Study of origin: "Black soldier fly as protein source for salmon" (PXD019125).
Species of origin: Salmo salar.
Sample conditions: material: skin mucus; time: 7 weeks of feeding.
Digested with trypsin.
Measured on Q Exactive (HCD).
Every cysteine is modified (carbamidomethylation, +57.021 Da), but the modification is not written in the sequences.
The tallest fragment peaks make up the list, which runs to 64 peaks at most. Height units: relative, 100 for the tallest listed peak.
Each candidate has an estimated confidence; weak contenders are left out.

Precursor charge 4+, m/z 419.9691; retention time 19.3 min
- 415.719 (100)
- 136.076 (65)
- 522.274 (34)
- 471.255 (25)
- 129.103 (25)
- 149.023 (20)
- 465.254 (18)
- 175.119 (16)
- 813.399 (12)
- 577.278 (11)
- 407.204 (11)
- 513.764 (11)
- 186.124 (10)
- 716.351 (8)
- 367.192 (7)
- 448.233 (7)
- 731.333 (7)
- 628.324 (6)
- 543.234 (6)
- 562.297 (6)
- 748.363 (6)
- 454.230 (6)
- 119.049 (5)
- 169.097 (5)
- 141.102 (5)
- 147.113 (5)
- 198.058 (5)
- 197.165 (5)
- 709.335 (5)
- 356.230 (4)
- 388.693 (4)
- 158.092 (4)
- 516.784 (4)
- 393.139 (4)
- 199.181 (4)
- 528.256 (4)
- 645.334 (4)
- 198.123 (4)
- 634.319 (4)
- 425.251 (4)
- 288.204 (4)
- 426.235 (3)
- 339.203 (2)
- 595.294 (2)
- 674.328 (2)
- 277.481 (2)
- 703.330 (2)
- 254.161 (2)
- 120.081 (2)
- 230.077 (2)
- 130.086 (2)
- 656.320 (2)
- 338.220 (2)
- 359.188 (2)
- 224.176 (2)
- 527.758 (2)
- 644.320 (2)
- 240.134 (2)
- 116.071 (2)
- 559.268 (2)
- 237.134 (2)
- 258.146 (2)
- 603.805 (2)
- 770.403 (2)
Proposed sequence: KINDYNVPRECIR
Assignment confidence: 99%
Could also be: nothing close
Calculated monoisotopic mass: 1675.8464 Da | Precursor error: +0.5 ppm | Order not fixed by the main ion series: K1-N3
Peak assignments: 136.076 is immonium Y | 158.092 is y1-NH3 | 175.119 is y1 | 224.176 is b2-H2O | 230.077 is int. ND | 254.161 is int. PR | 277.481 is y6+++ | 288.204 is y2 | 338.220 is b3-H2O | 339.203 is b3-NH3 | 356.230 is b3 | 367.192 is y5++ | 393.139 is int. NDY | 407.204 is y6-NH3++ | 415.719 is y6++ | 448.233 is y3 | 454.230 is b4-NH3 | 465.254 is y7++ | 471.255 is b4 | 513.764 is y8-NH3++ | 522.274 is y8++ | 543.234 is int. PREC | 559.268 is y4-H2O | 577.278 is y4 | 595.294 is y9-NH3++ | 603.805 is y9++ | 634.319 is b5 | 656.320 is int. PRECI | 709.335 is y11-H2O++ | 716.351 is y5-NH3 | 731.333 is b6-NH3 | 748.363 is b6 | 813.399 is y6-NH3